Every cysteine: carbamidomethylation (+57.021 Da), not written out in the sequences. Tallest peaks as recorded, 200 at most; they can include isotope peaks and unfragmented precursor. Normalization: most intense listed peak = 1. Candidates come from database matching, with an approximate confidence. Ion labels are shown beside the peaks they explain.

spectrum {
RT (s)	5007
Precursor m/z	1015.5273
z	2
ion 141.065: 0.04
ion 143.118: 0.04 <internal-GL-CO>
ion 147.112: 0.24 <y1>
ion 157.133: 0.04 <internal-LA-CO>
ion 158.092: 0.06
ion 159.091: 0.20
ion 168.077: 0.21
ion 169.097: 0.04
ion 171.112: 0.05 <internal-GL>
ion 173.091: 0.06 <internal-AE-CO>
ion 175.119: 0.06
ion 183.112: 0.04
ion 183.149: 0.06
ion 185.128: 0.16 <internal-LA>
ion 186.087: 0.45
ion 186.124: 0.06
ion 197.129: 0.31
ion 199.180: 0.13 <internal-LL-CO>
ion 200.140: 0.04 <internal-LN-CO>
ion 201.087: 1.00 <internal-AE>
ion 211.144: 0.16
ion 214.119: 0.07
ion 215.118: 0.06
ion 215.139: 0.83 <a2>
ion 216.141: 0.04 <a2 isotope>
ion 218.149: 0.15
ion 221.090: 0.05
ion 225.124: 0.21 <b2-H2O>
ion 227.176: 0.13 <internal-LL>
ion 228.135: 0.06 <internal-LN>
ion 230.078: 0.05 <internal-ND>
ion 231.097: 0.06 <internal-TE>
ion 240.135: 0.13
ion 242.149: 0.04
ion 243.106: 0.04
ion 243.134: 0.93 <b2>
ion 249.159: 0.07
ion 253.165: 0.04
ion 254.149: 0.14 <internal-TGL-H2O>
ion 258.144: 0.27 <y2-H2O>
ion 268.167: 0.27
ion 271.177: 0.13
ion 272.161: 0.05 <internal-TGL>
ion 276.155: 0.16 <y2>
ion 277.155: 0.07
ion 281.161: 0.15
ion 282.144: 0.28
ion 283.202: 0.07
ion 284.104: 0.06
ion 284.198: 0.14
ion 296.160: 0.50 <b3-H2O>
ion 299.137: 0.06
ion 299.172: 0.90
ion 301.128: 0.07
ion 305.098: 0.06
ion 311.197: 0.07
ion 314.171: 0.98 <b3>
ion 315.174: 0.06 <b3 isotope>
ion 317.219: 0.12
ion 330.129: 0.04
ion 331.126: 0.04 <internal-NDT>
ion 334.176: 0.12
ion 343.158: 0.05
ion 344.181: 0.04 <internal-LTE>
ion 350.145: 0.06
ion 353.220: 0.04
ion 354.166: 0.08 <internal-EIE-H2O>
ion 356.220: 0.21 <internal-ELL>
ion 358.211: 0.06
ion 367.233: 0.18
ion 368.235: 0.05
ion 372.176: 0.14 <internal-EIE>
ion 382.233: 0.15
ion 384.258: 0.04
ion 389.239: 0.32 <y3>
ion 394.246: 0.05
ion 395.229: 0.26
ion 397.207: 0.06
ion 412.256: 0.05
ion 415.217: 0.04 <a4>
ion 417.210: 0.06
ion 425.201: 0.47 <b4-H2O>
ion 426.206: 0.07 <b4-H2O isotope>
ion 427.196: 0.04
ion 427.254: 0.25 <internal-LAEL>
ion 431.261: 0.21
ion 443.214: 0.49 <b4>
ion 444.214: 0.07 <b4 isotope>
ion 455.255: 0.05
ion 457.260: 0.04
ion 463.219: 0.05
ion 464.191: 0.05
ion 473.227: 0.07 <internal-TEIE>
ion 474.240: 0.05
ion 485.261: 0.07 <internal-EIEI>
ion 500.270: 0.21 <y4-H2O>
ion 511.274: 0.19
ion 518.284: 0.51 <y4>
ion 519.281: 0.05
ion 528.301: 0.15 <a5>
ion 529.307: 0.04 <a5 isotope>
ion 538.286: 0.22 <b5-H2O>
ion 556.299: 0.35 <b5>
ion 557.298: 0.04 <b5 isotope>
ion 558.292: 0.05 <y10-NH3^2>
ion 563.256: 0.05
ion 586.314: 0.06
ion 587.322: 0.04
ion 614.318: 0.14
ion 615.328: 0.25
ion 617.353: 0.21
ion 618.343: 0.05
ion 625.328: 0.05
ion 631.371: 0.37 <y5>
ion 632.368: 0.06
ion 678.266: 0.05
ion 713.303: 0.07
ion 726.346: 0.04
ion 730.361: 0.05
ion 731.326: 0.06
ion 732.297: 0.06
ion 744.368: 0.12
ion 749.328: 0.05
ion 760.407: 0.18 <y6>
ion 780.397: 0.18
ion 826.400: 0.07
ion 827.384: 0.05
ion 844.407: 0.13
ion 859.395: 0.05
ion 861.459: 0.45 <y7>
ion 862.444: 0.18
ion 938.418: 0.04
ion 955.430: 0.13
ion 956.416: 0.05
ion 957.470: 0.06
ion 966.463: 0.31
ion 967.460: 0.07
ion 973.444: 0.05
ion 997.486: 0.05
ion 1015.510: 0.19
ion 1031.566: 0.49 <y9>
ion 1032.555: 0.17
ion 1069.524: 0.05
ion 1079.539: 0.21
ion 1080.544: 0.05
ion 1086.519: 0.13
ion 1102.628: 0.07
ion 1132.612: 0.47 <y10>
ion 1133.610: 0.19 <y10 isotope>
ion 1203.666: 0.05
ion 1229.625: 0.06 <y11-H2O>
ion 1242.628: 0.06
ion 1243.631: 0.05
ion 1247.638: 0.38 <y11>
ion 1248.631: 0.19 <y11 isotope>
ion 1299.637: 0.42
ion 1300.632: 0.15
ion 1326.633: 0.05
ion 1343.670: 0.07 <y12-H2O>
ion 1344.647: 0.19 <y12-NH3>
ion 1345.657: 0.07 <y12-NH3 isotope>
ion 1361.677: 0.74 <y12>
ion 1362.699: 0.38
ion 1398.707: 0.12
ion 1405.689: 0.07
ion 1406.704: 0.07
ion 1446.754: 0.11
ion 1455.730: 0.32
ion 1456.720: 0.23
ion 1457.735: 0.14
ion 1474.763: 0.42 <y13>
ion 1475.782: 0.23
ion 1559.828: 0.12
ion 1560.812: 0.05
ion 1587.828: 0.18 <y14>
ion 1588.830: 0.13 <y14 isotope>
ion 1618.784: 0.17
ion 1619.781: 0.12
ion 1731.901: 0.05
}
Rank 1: ELAELLNDTGLTEIEIEK
Probability: 0.99
PTMs: none
Error: -3.3 ppm
Backbone bonds with an ion: 15 of 17
Protein: Biotin carboxyl carrier protein of acetyl-CoA carboxylase (HYPDE_27673, N0B159)
Protein positions: 20-37
Observed mass: 2029.040 Da

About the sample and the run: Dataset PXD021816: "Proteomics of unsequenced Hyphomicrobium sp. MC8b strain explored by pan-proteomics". Organism of origin: Hyphomicrobium sp. MC8b. Differential label-free shotgun proteomics of the unsequenced dichloromethane-degrading bacterium Hyphomicrobium sp. MC8b grown with dichloromethane or methanol as sole carbon source (five biological replicates each in the study), searched against a pan-proteome database of 13 Hyphomicrobium genomes. The aim was to identify proteins needed for dichloromethane degradation, notably the DcmA dehalogenase. The sample: strain: MC8b; material: cells; medium: mineral minimal medium; time: exponential phase; genome: PRJEB40967. Digestion was done with trypsin. Mass spectrometer used: Q Exactive HF.